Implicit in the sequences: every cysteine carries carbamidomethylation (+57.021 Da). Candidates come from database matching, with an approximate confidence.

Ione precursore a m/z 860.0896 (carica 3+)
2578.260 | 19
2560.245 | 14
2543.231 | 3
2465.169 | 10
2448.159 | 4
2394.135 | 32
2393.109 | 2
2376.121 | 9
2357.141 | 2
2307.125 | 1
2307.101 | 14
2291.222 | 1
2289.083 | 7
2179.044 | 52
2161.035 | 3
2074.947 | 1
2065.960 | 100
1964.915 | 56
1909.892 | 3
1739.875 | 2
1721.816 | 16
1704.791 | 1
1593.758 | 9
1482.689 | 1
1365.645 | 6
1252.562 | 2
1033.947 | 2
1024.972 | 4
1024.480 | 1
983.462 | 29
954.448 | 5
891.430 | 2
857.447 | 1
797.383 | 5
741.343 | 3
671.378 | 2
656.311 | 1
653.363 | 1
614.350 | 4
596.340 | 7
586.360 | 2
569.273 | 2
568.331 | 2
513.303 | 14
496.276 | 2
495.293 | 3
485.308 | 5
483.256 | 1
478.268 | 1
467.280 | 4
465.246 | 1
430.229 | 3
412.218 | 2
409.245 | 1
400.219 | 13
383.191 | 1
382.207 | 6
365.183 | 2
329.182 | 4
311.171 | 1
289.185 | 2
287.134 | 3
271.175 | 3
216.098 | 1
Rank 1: LASQLTGWQIDIMTESQESERR [near certain]
Mods: none | Monoisotopic mass: 2577.2493 Da | Precursor mass error: -0.9 ppm | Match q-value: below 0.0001 | From protein: Transcription termination/antitermination protein NusA (nusA, A0A0H3C3M7) | Taxon: Caulobacter vibrioides | Order taken from the database: I10-D11, M13-E15, S16-R22
Identified fragments: 216.098: internal SQ, 287.134: internal ASQ, 311.171: internal SQL-H2O, 329.182: internal SQL, 382.207: b4-H2O+, 383.191: b4-NH3+, 400.219: b4+, 430.229: internal SQLT, 485.308: a5+, 495.293: b5-H2O+, 496.276: b5-NH3+, 513.303: b5+, 586.360: a6+, 596.340: b6-H2O+, 614.350: b6+, 653.363: b7-H2O+, 671.378: b7+, 797.383: y13++, 857.447: b8+, 891.430: y7+, 954.448: y15++, 1024.480: y17-H2O++, 1024.972: y17-NH3++, 1252.562: y10+, 1365.645: y11+, 1593.758: y13+, 1704.791: y14-NH3+, 1721.816: y14+, 1964.915: y16+, 2065.960: y17+, 2161.035: y18-H2O+, 2179.044: y18+, 2289.083: y19-H2O+, 2307.101: y19+, 2376.121: y20-H2O+, 2394.135: y20+, 2448.159: y21-NH3+, 2465.169: y21+, 2578.260: p+

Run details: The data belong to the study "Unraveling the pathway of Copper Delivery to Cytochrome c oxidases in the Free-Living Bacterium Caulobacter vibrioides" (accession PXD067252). The sample material stems from Caulobacter vibrioides NA1000. Recorded for this sample: strain: NA1000; material: whole cells. The proteins had been digested by trypsin. These spectra were measured on timsTOF Pro.